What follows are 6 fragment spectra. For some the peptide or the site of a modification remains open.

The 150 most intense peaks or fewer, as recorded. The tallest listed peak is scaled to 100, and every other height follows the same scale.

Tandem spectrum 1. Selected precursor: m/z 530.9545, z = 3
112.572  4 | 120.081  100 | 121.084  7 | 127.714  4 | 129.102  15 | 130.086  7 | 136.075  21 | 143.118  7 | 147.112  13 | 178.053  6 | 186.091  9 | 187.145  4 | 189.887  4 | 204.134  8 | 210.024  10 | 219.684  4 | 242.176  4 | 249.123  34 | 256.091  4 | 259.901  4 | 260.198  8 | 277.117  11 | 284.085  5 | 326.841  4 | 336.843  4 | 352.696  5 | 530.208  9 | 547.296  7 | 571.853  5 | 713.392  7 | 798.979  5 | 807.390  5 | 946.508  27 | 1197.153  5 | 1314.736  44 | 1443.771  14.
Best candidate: FEGDTLVNRIE(cam)LK (very low, 30%)
Explained peaks:
mz,ion
120.081,immonium F
121.084,immonium F+i
129.102,y1-H2O
130.086,y1-NH3
147.112,y1
249.123,a2
260.198,y2
277.117,b2
571.853,y9²⁺
713.392,y12-H2O²⁺
1314.736,y11
1443.771,y12

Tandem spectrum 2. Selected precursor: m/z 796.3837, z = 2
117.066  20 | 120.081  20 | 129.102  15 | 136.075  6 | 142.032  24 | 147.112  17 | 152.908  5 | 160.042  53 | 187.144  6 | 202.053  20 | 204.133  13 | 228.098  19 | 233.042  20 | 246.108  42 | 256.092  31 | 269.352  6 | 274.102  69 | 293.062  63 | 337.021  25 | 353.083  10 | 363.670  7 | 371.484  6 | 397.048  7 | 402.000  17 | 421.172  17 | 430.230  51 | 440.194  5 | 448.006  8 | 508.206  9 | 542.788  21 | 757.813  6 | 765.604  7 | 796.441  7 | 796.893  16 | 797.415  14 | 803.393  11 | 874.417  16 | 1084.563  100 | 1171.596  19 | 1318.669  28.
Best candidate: SE(cam)FSPLASNATPEGK (low, 40%); alternatively (cam)-SEFSPLASNATPEGK (very low, 35%)
Explained peaks, assuming the first:
mz,ion
120.081,immonium F
129.102,y1-H2O
147.112,y1
204.133,y2
246.108,a2
256.092,b2-H2O
274.102,b2
421.172,b3
430.230,y4
508.206,b4
542.788,y11²⁺
803.393,y8
874.417,y9
1084.563,y11
1171.596,y12
1318.669,y13

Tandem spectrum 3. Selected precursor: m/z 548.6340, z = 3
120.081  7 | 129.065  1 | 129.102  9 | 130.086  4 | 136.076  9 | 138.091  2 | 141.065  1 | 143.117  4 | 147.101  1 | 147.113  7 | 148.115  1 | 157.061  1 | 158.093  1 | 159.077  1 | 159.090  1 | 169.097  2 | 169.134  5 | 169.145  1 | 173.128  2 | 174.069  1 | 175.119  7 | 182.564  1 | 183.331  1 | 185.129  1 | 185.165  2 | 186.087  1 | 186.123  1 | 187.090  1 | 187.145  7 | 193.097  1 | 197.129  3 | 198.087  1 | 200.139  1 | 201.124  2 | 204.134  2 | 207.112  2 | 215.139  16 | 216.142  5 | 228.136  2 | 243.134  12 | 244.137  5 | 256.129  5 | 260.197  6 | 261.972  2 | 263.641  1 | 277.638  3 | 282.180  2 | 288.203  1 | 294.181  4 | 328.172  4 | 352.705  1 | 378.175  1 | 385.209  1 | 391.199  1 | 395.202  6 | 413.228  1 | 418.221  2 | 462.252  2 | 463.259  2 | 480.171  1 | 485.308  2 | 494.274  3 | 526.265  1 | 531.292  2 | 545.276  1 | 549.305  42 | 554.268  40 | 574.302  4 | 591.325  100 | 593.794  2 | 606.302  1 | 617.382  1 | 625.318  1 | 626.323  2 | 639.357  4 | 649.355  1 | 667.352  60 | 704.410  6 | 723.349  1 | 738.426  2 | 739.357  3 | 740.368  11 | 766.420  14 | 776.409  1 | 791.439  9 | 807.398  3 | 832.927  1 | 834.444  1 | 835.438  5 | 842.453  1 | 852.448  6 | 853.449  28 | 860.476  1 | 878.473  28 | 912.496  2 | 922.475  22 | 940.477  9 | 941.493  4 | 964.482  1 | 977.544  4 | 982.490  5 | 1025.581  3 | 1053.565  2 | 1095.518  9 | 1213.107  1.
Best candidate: (cam)-RNPEIVSSLPVGYR (low, 60%); alternatively RNPE(cam)IVSSLPVGYR (very low, 5%)
Explained peaks, assuming the first:
mz,ion
136.076,immonium Y
158.093,y1-NH3
169.134,internal-PV-CO
173.128,internal-SL-CO
175.119,y1
197.129,internal-PV
201.124,internal-SL
215.139,internal-EI-CO
216.142,internal-EI-CO+i
243.134,internal-EI
277.638,b4²⁺
328.172,b2
352.705,y6²⁺
378.175,y3-NH3
385.209,internal-SSLP
395.202,y3
418.221,b7-H2O²⁺
494.274,y4
554.268,b4
574.302,y5-NH3
591.325,y5
639.357,a5
667.352,b5
704.410,y6
738.426,a6
766.420,b6
791.439,y7
835.438,b7-H2O
853.449,b7
860.476,y8-H2O
878.473,y8
922.475,b8-H2O
940.477,b8
977.544,y9
1053.565,b9

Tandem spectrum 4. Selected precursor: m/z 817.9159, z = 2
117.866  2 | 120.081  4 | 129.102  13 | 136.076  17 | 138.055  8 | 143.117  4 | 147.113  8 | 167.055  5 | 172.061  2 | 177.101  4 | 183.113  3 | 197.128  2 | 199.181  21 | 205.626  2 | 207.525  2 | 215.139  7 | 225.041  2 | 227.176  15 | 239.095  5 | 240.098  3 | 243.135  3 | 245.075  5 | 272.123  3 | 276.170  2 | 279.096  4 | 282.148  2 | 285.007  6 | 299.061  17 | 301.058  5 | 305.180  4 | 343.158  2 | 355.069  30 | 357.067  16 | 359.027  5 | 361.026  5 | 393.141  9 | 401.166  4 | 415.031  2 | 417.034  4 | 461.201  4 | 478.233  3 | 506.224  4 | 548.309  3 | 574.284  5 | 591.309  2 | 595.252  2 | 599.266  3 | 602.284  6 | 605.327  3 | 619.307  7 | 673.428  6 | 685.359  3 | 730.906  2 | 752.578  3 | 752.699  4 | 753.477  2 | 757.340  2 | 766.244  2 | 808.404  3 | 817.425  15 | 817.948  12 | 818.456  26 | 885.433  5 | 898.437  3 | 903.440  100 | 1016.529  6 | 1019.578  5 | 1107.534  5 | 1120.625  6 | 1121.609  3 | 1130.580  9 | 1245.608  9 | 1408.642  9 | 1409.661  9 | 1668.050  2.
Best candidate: IIYDNIPTD(cam)VEASK (very low, 35%); alternatively IIYDNIPTDVE(cam)ASK (very low, 35%)
Explained peaks, assuming the first:
mz,ion
129.102,y1-H2O
136.076,immonium Y
147.113,y1
199.181,a2
227.176,b2
272.123,internal-D(cam)V
279.096,internal-YD
305.180,y3
343.158,internal-DNI
393.141,internal-YDN
401.166,internal-D(cam)VE
506.224,internal-IYDN
591.309,a5
599.266,internal-PTD(cam)VE
602.284,b5-NH3
619.307,b5
885.433,y8-H2O
903.440,y8
1016.529,y9
1130.580,y10
1245.608,y11
1408.642,y12

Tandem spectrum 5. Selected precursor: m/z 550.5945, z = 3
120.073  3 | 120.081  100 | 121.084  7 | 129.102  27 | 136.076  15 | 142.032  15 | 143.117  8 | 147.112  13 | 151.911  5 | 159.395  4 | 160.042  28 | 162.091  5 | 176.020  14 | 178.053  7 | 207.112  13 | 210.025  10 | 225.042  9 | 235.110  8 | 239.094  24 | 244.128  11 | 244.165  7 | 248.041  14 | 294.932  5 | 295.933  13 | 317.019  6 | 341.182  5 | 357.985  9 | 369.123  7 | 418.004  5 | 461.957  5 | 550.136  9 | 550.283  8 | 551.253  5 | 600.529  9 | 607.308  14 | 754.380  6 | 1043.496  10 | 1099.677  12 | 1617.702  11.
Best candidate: FSEDKTSTFTFS(fo)PK (very low, 35%); alternatively FSEDKTSTFT(fo)FSPK (very low, 5%)
Explained peaks, assuming the first:
mz,ion
120.081,immonium F
121.084,immonium F+i
129.102,y1-H2O
147.112,y1
207.112,a2
235.110,b2
244.165,y2
341.182,y3-H2O
607.308,y5
754.380,y6
1043.496,y9

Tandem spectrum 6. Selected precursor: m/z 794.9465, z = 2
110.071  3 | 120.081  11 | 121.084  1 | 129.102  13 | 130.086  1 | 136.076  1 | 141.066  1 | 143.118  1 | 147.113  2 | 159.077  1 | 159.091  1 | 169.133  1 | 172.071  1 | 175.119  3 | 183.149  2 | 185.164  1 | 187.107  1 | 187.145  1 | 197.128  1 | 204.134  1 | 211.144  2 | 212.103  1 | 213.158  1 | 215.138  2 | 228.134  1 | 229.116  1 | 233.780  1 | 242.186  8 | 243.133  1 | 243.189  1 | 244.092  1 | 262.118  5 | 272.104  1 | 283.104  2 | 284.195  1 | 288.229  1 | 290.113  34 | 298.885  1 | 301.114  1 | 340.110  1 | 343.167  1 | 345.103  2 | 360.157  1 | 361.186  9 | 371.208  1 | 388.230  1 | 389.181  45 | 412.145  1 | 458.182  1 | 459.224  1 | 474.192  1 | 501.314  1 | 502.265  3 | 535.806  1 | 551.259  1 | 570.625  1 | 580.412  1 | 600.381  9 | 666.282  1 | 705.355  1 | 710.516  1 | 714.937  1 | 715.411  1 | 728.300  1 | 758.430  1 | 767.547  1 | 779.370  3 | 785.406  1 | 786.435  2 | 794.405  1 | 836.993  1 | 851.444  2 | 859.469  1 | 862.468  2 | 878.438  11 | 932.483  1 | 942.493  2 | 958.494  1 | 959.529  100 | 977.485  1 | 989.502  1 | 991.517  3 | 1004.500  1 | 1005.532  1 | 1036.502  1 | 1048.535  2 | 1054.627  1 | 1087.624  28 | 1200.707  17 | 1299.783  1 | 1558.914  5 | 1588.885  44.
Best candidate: (fo)-NFVLKPFDVINVR (fairly high, 85%)
Explained intensity: 77%
Order not shown by the fragments: N1-F2, P6-F7, N11-V12
Explained peaks:
mz,ion
120.081,immonium F
121.084,immonium F+i
175.119,y1
185.164,internal-VL-CO
213.158,internal-VL
228.134,internal-IN
242.186,internal-LK
243.189,internal-LK+i
262.118,a2
272.104,b2-H2O
290.113,b2
360.157,internal-PFD
361.186,a3
388.230,y3
389.181,b3
459.224,internal-PFDV
501.314,y4
502.265,b4
535.806,y9-NH3²⁺
600.381,y5
715.411,y6
786.435,precursor-NH3²⁺
959.529,y8
989.502,b8
1087.624,y9
1200.707,y10
1299.783,y11
1588.885,precursor

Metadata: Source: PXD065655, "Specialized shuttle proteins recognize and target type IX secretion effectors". This one is from Flavobacterium johnsoniae. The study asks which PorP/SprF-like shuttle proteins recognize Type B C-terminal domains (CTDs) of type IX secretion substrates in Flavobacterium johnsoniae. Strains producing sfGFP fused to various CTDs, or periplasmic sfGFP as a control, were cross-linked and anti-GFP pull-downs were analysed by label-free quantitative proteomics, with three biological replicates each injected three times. Protease used: trypsin. Instrument of acquisition: Q Exactive Plus. Charge deconvolution was applied to those fragments whose charge was readable.